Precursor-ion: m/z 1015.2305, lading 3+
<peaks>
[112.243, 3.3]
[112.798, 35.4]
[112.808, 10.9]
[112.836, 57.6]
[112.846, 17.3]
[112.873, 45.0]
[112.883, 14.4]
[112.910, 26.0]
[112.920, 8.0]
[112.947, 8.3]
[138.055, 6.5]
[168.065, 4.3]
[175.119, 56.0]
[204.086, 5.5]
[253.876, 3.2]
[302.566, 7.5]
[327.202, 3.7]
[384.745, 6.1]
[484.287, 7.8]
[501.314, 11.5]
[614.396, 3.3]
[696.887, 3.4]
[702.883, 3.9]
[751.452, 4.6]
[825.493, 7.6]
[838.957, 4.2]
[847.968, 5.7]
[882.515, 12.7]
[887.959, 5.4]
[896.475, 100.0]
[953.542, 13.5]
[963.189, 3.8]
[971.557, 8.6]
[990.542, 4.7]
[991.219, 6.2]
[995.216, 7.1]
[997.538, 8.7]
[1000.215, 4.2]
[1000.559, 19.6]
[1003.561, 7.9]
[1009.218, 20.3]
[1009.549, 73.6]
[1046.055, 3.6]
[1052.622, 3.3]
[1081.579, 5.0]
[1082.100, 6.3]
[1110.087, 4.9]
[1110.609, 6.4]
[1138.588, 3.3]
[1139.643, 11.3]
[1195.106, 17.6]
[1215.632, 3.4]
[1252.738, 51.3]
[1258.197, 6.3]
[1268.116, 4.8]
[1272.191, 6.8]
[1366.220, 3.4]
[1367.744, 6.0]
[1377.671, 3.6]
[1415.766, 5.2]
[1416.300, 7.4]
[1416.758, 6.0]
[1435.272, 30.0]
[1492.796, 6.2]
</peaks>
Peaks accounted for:
y(1) 175.119
y(4) 501.314
y(5) 614.396
y(7) 825.493
y(8) 882.515
y(9) 953.542
y(10) 1052.622
y(11) 1139.643
y(12) 1252.738
y(13) 1367.744
y(23) 2+ 1138.588
y(27) 2+ 1366.220
y(28) 2+ 1415.766
b(6) 2+ 384.745
b(13) 2+ 696.887
b(16) 2+ 838.957
b(17) 2+ 896.475
b(20) 2+ 1046.055
b(21) 2+ 1081.579
b(22) 2+ 1110.087
b(24) 2+ 1215.632
b(25) 2+ 1272.191
b(28) 2+ 1435.272
y(4)-NH3 484.287
b(6)-NH3 751.452
b(17)-NH3 2+ 887.959
p-H2O 3+ 1009.218
p-NH3 3+ 1009.549
internal PTK 327.202
Suggested sequence: (+57.02)-RVVISRPTGPSGQGNLDISVAGPNIPTKR (30%)

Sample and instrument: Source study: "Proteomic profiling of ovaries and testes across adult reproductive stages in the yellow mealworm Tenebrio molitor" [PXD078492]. Material from Tenebrio molitor was analysed. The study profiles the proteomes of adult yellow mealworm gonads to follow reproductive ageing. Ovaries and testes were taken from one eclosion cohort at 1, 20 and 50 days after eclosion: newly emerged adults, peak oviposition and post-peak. The digest was prepared with trypsin. Mass spectrometer: Q Exactive HF. Fragmentation method: HCD.